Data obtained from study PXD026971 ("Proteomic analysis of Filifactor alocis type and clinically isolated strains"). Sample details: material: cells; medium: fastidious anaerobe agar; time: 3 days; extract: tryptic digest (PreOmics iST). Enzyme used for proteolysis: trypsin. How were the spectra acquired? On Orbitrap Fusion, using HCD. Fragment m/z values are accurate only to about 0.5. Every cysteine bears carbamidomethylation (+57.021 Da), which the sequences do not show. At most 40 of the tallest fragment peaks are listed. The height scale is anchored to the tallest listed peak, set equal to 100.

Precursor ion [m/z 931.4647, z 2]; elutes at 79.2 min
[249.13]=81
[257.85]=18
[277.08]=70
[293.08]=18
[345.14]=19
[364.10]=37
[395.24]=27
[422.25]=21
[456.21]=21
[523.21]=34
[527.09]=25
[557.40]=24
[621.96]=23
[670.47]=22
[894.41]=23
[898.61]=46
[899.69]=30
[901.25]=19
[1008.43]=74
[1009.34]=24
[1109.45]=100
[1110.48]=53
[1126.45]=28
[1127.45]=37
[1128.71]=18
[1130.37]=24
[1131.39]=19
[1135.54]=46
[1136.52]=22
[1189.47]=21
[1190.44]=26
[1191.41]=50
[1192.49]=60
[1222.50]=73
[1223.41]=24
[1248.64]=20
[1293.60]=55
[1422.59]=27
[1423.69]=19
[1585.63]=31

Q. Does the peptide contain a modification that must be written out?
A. None.

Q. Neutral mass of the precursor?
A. Taking the proton mass 1.00728 off the m/z and then multiplying by 2 gives 1860.915 Da.

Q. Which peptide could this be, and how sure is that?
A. IYYEALTNEELTFQK
Probability correct: 0.99

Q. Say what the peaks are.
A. 1109.45 = y9; 249.13 = a2; 1008.43 = y8; 1222.50 = y10; 277.08 = b2; 1293.60 = y11; 1110.48 = y9+i; 523.21 = y4; 1585.63 = y13; 1422.59 = y12; 1223.41 = y10+i; 1009.34 = y8+i; 894.41 = y7; 422.25 = y3; 1423.69 = y12+i

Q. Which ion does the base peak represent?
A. m/z 1109.45 corresponds to y9, i.e. the last 9 residues (TNEELTFQK), charge 1+.